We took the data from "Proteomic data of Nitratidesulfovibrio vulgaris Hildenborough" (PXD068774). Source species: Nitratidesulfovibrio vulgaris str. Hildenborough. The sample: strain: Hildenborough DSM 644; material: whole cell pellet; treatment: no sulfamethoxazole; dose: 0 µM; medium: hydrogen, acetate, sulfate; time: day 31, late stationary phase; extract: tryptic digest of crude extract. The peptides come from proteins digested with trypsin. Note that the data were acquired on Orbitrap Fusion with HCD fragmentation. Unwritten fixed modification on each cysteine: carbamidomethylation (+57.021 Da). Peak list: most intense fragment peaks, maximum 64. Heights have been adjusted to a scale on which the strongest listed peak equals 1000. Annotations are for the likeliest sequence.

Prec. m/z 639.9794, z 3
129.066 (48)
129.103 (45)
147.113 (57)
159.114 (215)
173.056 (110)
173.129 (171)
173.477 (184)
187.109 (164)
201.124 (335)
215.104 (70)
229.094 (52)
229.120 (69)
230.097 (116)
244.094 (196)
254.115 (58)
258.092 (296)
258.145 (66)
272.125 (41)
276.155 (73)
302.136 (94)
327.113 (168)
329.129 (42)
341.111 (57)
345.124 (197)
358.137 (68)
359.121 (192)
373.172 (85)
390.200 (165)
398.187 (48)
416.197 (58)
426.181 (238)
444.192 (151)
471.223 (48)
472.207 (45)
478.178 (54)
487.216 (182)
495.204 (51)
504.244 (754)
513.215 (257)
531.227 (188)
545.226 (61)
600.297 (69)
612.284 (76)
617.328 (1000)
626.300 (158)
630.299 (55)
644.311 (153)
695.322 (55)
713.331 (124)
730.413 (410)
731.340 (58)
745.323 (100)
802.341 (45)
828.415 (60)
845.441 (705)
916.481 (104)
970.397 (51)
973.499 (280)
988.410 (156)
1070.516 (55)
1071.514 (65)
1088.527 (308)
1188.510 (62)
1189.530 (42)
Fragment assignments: 147.11 [y1 +K]; 276.16 [y2 +E]; 390.20 [y3 +N]; 504.24 [y4 +N]; 617.33 [y5 +L]; 730.41 [y6 +L]; 845.44 [y7 +D]; 916.48 [y8 +A]; 973.50 [y9 +G]; 1088.53 [y10 +N[Deamidated]]; 201.12 [b2 +LS]; 644.31 [b6]; 731.34 [b7 +S]; 129.10 [y1-18]; 258.15 [y2-18]; 373.17 [y3-17]; 487.22 [y4-17]; 600.30 [y5-17]; 828.42 [y7-17]; 1070.52 [y10-18]; 626.30 [b6-18]; 713.33 [b7-18]; 173.13 [a2]; 129.07 [internal-GA]; 159.11 [internal-SV-28]; 173.06 [internal-N[Deamidated]G]; 187.11 [internal-SV]; 215.10 [internal-VN[Deamidated]]; 229.09 [internal-NN]; 229.12 [internal-DL]; 230.10 [internal-PC-28]; 244.09 [internal-NE]; 258.09 [internal-PC]; 272.13 [internal-VN[Deamidated]G]; 302.14 [internal-SVN[Deamidated]]; 327.11 [internal-SPC-18]; 345.12 [internal-SPC]; 358.14 [internal-NNE]; 359.12 [internal-N[Deamidated]GAD]; 444.19 [internal-PCSV]; 471.22 [internal-LNNE]; 531.23 [internal-PCSVS]; 630.30 [internal-PCSVSV]; 1071.51 [y10-18 13C]
Putative peptide: LSPCSVSVN[Deamidated]GADLLNNEK
Probability: 99%
Modified residues: deamidation on N9
Elemental formula: C79H132N22O31S
Monoisotopic mass: 1916.9150 Da
Source protein: OmpA family protein (DVU_1422, Q72C62)
Position in protein: 205-222